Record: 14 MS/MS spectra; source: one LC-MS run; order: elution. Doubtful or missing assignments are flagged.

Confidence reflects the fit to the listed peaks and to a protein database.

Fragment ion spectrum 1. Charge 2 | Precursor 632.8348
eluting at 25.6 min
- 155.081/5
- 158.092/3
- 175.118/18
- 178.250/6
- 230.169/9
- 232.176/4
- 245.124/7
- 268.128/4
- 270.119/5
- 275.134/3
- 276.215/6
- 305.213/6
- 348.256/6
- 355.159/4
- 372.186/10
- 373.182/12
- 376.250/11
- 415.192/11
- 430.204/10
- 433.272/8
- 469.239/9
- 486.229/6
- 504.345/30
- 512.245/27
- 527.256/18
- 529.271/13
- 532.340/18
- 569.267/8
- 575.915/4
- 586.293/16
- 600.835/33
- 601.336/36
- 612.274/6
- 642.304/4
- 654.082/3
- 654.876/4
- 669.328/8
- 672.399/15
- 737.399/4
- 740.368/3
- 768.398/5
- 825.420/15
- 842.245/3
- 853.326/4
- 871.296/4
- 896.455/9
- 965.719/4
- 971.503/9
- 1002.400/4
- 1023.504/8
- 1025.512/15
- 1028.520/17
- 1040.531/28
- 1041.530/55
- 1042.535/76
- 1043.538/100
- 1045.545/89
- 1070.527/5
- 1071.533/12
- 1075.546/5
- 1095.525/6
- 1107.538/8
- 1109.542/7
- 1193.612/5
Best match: [TMTpro]-AGVM[Oxidation]GPP[Oxidation]GSR (confidence 75%)
Identified fragments:
mz,ion
158.092,y1-NH3
175.118,y1
245.124,y2-NH3
305.213,cleaved tag
348.256,a1
376.250,b1
415.192,y4-NH3
433.272,b2
504.345,a3
512.245,y5-NH3
529.271,y5
532.340,b3
569.267,y6-NH3
586.293,y6
600.835,prec-CH4SO(2+)
601.336,prec-CH4SO(2+) 13C
669.328,y7-CH4SO
672.399,b5-CH4SO
768.398,y8-CH4SO
825.420,y9-CH4SO

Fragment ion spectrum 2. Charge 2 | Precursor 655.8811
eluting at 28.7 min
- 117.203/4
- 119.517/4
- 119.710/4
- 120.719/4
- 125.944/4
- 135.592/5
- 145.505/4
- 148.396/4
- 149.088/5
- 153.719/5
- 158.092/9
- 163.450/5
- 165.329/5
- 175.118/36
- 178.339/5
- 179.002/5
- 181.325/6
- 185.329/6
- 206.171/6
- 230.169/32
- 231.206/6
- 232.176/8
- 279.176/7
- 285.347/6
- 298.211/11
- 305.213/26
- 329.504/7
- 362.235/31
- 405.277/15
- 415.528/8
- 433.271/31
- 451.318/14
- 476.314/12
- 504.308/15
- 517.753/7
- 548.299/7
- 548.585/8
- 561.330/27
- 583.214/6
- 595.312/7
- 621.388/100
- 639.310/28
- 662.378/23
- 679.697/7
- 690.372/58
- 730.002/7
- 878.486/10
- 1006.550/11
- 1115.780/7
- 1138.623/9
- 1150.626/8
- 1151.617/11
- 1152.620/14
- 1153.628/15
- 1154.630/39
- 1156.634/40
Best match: [TMTpro]-GAAGEP[Oxidation]GK[TMTpro] (confidence 75%)
Identified fragments:
mz,ion
305.213,cleaved tag
362.235,b1
405.277,a2
433.271,b2
451.318,y1
476.314,a3
504.308,b3
561.330,b4
621.388,y3
662.378,a5
690.372,b5
878.486,y6

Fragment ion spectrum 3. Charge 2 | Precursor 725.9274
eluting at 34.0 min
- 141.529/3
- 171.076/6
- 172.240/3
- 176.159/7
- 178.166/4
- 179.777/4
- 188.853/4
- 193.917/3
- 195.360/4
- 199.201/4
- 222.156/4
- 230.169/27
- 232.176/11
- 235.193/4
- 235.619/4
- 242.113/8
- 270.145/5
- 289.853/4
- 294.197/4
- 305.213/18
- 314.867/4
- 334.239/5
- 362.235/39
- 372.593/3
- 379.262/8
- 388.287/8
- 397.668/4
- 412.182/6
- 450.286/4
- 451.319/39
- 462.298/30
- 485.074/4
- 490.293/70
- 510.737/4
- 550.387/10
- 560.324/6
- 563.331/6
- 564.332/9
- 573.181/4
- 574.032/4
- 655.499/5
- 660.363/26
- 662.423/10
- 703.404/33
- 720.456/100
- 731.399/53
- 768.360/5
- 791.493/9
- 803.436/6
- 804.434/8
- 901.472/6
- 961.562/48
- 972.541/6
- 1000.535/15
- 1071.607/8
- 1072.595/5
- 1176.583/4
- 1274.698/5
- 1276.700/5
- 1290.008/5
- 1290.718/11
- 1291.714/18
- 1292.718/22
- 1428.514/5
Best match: [TMTpro]-GQP[Oxidation]GAP[Oxidation]GVK[TMTpro] (confidence 75%)
Identified fragments:
mz,ion
171.076,int P[Oxidation]G
242.113,int QP[Oxidation]
270.145,int P[Oxidation]GV
305.213,cleaved tag
334.239,a1
362.235,b1
412.182,int P[Oxidation]GAP[Oxidation]G
451.319,y1
462.298,a2
490.293,b2
550.387,y2
660.363,b4
703.404,a5
720.456,y4
731.399,b5
791.493,y5
901.472,b7
961.562,y7
972.541,a8
1000.535,b8
1072.595,y8-NH3

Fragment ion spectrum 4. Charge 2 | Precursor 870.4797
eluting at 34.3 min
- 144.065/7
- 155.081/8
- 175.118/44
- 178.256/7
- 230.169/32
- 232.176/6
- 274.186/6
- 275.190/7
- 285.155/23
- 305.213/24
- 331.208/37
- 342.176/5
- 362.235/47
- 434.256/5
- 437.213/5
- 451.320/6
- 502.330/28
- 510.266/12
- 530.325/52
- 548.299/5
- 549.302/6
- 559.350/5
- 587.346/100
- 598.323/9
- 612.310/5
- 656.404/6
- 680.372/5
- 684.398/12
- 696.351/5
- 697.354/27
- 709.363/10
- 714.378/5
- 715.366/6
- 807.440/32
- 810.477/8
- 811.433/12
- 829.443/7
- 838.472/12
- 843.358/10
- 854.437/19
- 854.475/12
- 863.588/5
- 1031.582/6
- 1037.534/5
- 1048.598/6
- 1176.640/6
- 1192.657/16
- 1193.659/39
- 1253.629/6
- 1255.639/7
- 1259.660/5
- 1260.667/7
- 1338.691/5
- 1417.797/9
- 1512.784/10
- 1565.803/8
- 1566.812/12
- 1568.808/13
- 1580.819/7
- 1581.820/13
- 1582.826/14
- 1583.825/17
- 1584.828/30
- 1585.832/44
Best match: [TMTpro]-GADGSP[Oxidation]GK[TMTpro]DGVR (confidence 70%)
Identified fragments:
mz,ion
175.118,y1
274.186,y2
305.213,cleaved tag
331.208,y3
362.235,b1
548.299,b3
1031.582,y7-NH3
1048.598,y7
1192.657,y9

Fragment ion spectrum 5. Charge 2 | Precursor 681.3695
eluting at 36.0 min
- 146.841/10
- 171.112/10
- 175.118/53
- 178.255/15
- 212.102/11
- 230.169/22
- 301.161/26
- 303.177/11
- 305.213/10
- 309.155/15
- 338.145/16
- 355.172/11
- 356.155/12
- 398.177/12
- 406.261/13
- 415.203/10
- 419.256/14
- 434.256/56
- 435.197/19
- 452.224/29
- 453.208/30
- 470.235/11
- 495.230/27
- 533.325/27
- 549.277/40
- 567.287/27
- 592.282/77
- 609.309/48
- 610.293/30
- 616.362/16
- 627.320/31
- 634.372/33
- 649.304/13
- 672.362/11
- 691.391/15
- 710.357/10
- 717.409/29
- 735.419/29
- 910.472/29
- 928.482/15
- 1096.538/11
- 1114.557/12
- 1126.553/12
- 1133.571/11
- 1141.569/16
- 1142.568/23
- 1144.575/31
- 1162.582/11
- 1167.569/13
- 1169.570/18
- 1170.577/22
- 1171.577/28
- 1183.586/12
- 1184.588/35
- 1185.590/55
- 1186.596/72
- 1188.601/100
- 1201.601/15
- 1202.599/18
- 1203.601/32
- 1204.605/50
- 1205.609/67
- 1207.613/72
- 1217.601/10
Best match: [TMTpro]-EVTTP[Oxidation]PNQR (confidence 35%); else [TMTpro]-EVTTPP[Oxidation]NQR (confidence 35%)
The doubt is over which residue is modified.
Identified fragments for the leading candidate:
mz,ion
175.118,y1
303.177,y2
305.213,cleaved tag
406.261,a1
434.256,b1
453.208,int P[Oxidation]PNQ
533.325,b2
610.293,y5-NH3
616.362,b3-H2O
627.320,y5
634.372,b3
672.362,prec-H2O(2+)
710.357,y6-H2O
717.409,b4-H2O
735.419,b4
910.472,y8-H2O
928.482,y8

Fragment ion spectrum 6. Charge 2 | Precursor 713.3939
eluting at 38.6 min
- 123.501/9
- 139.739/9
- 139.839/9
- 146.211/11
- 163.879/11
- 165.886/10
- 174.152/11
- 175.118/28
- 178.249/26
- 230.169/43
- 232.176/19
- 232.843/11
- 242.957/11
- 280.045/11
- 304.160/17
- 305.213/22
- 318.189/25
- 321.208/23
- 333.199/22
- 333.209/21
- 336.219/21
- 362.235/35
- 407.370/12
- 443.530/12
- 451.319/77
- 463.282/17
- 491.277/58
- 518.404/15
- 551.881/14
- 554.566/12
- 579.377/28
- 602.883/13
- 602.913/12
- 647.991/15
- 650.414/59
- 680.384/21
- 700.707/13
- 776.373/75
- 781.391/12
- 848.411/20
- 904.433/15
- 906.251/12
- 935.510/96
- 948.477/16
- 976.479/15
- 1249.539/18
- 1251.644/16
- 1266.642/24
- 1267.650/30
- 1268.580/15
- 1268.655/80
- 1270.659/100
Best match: [TMTpro]-GEP[Oxidation]GDAGAK[TMTpro] (confidence 70%)
Identified fragments:
mz,ion
305.213,cleaved tag
362.235,b1
451.319,y1
463.282,a2
491.277,b2
579.377,y3
650.414,y4
776.373,b5
904.433,b7
935.510,y7

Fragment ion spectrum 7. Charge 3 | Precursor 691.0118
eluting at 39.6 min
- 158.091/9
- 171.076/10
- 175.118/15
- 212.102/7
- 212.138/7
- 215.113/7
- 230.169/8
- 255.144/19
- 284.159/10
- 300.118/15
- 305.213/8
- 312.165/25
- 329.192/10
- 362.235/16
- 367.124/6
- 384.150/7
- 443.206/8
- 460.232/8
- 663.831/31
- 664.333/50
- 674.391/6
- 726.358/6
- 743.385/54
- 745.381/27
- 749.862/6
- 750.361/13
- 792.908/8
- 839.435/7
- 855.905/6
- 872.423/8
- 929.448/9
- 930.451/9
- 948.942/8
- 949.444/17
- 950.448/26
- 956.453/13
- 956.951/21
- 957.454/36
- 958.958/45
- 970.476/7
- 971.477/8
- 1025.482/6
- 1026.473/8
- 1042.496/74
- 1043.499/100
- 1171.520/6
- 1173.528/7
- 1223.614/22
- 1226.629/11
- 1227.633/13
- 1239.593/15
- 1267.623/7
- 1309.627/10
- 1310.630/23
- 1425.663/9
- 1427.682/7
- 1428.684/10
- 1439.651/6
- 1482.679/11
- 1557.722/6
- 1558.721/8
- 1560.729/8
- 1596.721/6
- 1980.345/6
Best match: [TMTpro]-GPNGDAGRP[Oxidation]GEP[Oxidation]GLMGPR (confidence 75%)
Identified fragments:
mz,ion
158.091,y1-NH3
175.118,y1
255.144,y2-NH3
284.159,int P[Oxidation]GL
300.118,int P[Oxidation]GE
305.213,cleaved tag
312.165,y3-NH3
329.192,y3
362.235,b1
384.150,int PNGD
443.206,y4-NH3
460.232,y4
663.831,y13(2+)
726.358,y7-NH3
743.385,y7
745.381,b5
749.862,b13(2+)
872.423,y8
929.448,y9
930.451,y9 13C
1042.496,y10
1309.627,y13-NH3
1310.630,b11-H2O

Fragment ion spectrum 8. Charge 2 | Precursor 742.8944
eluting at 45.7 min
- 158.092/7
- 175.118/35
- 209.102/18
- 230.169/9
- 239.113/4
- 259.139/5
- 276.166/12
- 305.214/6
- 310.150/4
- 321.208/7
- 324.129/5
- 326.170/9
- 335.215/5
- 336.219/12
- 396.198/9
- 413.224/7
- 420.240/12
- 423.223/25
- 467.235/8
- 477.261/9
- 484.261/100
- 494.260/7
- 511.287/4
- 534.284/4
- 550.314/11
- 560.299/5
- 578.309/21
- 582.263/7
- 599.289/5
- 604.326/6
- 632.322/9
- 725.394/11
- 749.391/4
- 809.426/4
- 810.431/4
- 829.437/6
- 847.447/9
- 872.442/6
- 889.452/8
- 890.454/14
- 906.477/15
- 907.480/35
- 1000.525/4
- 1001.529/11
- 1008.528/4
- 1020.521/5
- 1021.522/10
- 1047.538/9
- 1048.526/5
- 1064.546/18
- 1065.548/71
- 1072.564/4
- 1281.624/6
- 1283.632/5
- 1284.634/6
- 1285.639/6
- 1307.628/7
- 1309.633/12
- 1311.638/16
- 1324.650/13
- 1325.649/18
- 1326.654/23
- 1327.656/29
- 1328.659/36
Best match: [TMTpro]-DGTPPIDAHTR picked at isotope +1 (confidence 99%)
Identified fragments:
mz,ion
158.092,y1-NH3
175.118,y1
259.139,y2-NH3
276.166,y2
305.214,cleaved tag
310.150,int AHT
324.129,int DAH
326.170,int PID
396.198,y3-NH3
413.224,y3
420.240,b1
423.223,int PPID
467.235,y4-NH3
477.261,b2
484.261,y4
494.260,int PPIDA
550.314,a3
560.299,b3-H2O
578.309,b3
582.263,y5-NH3
599.289,y5
809.426,y7
810.431,y7 13C
889.452,y8-NH3
890.454,y8-NH3 13C
906.477,y8
907.480,y8 13C
1000.525,b7
1001.529,b7 13C
1064.546,y10
1065.548,y10 13C

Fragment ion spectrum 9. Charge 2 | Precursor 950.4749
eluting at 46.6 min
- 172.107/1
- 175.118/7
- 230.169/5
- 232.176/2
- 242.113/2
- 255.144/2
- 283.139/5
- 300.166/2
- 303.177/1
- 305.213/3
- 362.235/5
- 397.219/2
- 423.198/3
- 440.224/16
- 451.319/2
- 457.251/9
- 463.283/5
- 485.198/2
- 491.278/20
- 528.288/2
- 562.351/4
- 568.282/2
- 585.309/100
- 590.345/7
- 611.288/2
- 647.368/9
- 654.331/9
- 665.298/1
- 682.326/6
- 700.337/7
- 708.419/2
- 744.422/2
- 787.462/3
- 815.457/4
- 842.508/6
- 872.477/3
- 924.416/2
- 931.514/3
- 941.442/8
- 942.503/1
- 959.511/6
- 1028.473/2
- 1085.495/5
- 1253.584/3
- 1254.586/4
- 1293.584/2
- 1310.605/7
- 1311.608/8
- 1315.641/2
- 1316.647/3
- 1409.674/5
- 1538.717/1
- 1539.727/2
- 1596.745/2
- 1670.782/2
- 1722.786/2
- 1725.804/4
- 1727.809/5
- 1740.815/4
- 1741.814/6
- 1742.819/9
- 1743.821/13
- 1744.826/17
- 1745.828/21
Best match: [TMTpro]-GEVGPAGSPGSN[Deamidated]GAPGQR (confidence 99%)
Identified fragments:
mz,ion
175.118,y1
242.113,int GSP
283.139,int PGQ
303.177,y2
305.213,cleaved tag
362.235,b1
440.224,y4-NH3
457.251,y4
463.283,a2
485.198,int PGSN[Deamidated]GA
491.278,b2
528.288,y5
562.351,a3
568.282,y6-NH3
585.309,y6
590.345,b3
647.368,b4
700.337,y7
744.422,b5
787.462,a6
815.457,b6
872.477,b7
924.416,y10-NH3
931.514,a8
941.442,y10
959.511,b8
1028.473,y11
1085.495,y12
1253.584,y14
1254.586,y14 13C
1293.584,y15-NH3
1310.605,y15
1311.608,y15 13C
1315.641,b12
1316.647,b12 13C
1409.674,y16
1538.717,y17
1539.727,y17 13C

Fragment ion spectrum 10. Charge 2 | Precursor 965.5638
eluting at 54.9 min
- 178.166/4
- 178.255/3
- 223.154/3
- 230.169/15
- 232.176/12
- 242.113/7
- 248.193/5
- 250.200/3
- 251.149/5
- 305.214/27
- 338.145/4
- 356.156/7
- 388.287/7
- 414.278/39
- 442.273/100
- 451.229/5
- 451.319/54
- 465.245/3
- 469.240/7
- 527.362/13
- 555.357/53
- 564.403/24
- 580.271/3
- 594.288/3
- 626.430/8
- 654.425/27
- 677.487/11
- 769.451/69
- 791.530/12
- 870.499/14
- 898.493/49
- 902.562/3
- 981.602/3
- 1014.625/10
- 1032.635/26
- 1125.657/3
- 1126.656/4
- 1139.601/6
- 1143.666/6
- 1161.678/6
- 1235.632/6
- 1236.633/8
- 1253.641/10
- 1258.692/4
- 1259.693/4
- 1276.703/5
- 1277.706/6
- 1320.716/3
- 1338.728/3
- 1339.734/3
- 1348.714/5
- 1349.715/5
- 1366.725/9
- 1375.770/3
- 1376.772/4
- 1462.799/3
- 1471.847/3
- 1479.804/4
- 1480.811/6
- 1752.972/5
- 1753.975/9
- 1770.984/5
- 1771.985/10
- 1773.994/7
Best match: [TMTpro]-HLVDEP[Oxidation]QNLIK[TMTpro] (confidence 75%)
Identified fragments:
mz,ion
242.113,int P[Oxidation]Q
305.214,cleaved tag
356.156,int P[Oxidation]QN
414.278,a1
442.273,b1
451.319,y1
469.240,int P[Oxidation]QNL
527.362,a2
555.357,b2
564.403,y2
626.430,a3
654.425,b3
677.487,y3
769.451,b4
791.530,y4
870.499,a5
898.493,b5
902.562,y5-NH3
1032.635,y6
1139.601,b7
1143.666,y7-H2O
1161.678,y7
1235.632,b8-H2O
1236.633,b8-H2O 13C
1253.641,b8
1258.692,y8-H2O
1259.693,y8-H2O 13C
1276.703,y8
1277.706,y8 13C
1338.728,a9
1339.734,a9 13C
1348.714,b9-H2O
1349.715,b9-H2O 13C
1366.725,b9
1375.770,y9
1376.772,y9 13C
1479.804,b10
1480.811,b10 13C

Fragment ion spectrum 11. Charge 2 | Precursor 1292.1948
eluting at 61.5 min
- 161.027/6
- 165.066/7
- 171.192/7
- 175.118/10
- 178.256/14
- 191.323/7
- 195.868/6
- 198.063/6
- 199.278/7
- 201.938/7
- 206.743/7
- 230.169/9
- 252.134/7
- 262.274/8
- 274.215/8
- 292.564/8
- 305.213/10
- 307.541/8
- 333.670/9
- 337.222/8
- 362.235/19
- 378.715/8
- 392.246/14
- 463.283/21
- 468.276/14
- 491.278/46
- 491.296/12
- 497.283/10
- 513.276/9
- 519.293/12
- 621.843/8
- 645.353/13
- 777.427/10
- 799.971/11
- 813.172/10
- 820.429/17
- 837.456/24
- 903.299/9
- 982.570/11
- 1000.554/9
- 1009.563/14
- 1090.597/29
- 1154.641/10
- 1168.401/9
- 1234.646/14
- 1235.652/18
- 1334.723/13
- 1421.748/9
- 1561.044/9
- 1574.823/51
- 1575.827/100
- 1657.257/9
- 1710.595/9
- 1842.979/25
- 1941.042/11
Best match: [TMTpro]-GEPGPPGLPGSVGSPGVPGIGPP[Oxidation]GAR (confidence 20%); else [TMTpro]-GEPGPPGLPGSVGSPGVP[Oxidation]GIGPPGAR (confidence 15%)
The doubt is over which residue is modified.
Identified fragments for the leading candidate:
mz,ion
175.118,y1
252.134,int PGP
305.213,cleaved tag
362.235,b1
463.283,a2
491.278,b2
513.276,y5
519.293,int PGPPGL
645.353,b4
820.429,y9-NH3
837.456,y9
1009.563,b8
1090.597,y12
1234.646,y14
1235.652,y14 13C
1574.823,y18

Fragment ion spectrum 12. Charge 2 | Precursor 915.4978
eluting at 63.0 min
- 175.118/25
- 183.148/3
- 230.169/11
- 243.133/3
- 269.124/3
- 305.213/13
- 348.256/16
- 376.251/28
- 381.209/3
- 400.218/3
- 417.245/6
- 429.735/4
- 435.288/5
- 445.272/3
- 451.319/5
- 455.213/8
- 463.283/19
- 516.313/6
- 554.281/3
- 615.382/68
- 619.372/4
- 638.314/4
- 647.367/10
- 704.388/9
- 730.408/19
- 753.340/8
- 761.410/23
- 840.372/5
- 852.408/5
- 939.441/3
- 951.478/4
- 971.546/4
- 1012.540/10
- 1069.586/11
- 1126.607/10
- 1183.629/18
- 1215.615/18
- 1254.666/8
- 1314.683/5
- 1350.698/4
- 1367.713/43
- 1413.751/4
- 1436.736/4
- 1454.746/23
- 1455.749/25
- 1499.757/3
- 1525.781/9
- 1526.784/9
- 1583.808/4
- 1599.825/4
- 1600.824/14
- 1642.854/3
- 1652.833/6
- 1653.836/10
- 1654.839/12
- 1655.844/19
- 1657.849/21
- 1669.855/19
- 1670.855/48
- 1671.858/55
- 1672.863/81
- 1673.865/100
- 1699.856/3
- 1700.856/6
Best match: [TMTpro]-ASP[Oxidation]AGGPLEDVVIER (confidence 90%)
Identified fragments:
mz,ion
175.118,y1
243.133,int LE
305.213,cleaved tag
348.256,a1
376.251,b1
400.218,y3-NH3
417.245,y3
435.288,a2
445.272,b2-H2O
455.213,int PLED
463.283,b2
516.313,y4
554.281,int PLEDV
615.382,y5
619.372,a4
647.367,b4
704.388,b5
730.408,y6
761.410,b6
971.546,b8
1069.586,y9
1126.607,y10
1183.629,y11
1215.615,b10
1254.666,y12
1314.683,b11
1350.698,y13-NH3
1367.713,y13
1413.751,b12
1436.736,y14-H2O
1454.746,y14
1455.749,y14 13C

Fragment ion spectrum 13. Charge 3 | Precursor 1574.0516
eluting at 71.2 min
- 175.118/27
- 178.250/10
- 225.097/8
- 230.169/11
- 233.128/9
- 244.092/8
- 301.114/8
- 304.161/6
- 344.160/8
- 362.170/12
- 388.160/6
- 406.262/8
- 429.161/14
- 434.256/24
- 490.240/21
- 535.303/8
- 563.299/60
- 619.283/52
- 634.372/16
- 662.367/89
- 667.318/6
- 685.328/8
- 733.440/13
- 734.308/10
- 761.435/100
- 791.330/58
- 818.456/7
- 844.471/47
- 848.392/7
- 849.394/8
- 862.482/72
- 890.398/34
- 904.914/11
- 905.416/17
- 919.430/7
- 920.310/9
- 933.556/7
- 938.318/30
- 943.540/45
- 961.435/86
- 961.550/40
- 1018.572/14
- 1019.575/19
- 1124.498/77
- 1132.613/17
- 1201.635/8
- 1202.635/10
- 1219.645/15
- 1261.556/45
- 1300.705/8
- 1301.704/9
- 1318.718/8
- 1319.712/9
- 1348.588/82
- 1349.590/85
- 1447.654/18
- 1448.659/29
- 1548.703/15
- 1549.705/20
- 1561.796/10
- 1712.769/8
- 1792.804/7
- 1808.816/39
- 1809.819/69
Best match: [TMTpro]-EEVVTVGNSVNEGLNQPTDDSC[Carbamidomethyl]FDPYTVSHYAVGDEWER picked at isotope +1 (confidence 95%)
Identified fragments:
mz,ion
175.118,y1
225.097,int SH
244.092,int NE
301.114,int NEG
304.161,y2
344.160,int PYT-H2O
362.170,int PYT
388.160,int SHY
406.262,a1
429.161,int PTDD
434.256,b1
490.240,y3
535.303,a2
563.299,b2
619.283,y4
634.372,a3
662.367,b3
685.328,int PYTVSH
733.440,a4
734.308,y5
761.435,b4
791.330,y6
844.471,b5-H2O
862.482,b5
890.398,y7
904.914,y15(2+)
905.416,y15(2+) 13C
933.556,a6
943.540,b6-H2O
961.435,y8
961.550,b6
1018.572,b7
1019.575,b7 13C
1124.498,y9
1132.613,b8
1201.635,b9-H2O
1202.635,b9-H2O 13C
1219.645,b9
1261.556,y10
1300.705,b10-H2O
1301.704,b10-H2O 13C
1318.718,b10
1319.712,b10 13C
1348.588,y11
1349.590,y11 13C
1447.654,y12
1448.659,y12 13C
1548.703,y13
1549.705,y13 13C
1561.796,b12
1808.816,y15
1809.819,y15 13C

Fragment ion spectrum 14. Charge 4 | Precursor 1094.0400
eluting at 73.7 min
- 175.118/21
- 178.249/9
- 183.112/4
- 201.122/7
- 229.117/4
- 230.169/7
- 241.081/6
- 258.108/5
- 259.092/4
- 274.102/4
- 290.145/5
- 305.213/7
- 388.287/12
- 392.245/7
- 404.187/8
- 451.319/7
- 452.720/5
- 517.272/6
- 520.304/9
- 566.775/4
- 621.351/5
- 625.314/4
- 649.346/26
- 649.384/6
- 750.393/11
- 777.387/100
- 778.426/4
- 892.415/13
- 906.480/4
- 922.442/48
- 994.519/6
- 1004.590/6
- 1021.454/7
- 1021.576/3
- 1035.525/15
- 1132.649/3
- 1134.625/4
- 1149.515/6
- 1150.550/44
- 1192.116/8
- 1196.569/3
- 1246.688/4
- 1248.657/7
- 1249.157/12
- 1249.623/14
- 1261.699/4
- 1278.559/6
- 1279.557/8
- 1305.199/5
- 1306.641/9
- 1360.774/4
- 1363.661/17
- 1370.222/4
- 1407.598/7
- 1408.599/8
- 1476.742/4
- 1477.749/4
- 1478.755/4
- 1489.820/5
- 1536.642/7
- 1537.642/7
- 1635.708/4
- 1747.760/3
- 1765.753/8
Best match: [TMTpro]-SQETGDLDVGGLQETDK[TMTpro]IIEVEEEQEDPYLNDR picked at isotope +1 (confidence 95%); else [TMTpro]-SQETGDLDVGGLQ[Deamidated]ETDK[TMTpro]IIEVEEEQEDPYLNDR (confidence 5%)
Either deamidation, or the instrument picked a heavier isotope.
Identified fragments for the leading candidate:
mz,ion
175.118,y1
201.122,int DL-CO
229.117,int DL
241.081,int EE-H2O
258.108,int QE
259.092,int EE
274.102,int TGD
290.145,y2
305.213,cleaved tag
392.245,b1
404.187,y3
517.272,y4
520.304,b2
621.351,a3
649.346,b3
649.384,int TDK[TMTpro]
750.393,b4
777.387,y6
778.426,int ETDK[TMTpro]
892.415,y7
922.442,b6
1021.454,y8
1035.525,b7
1149.515,y9
1150.550,b8
1249.623,b9
1278.559,y10
1279.557,y10 13C
1306.641,b10
1363.661,b11
1407.598,y11
1408.599,y11 13C
1476.742,b12
1477.749,b12 13C
1478.755,b12 13C2
1536.642,y12
1537.642,y12 13C
1635.708,y13

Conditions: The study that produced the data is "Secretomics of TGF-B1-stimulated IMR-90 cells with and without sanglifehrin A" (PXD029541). The specimen is from Homo sapiens. Experimental condition: strain: IMR-90; material: lung fibroblast culture supernatant (secretome); method: TMT multiplexed, Orbitrap Fusion Lumos; extract: tryptic peptides. The digesting enzyme was trypsin.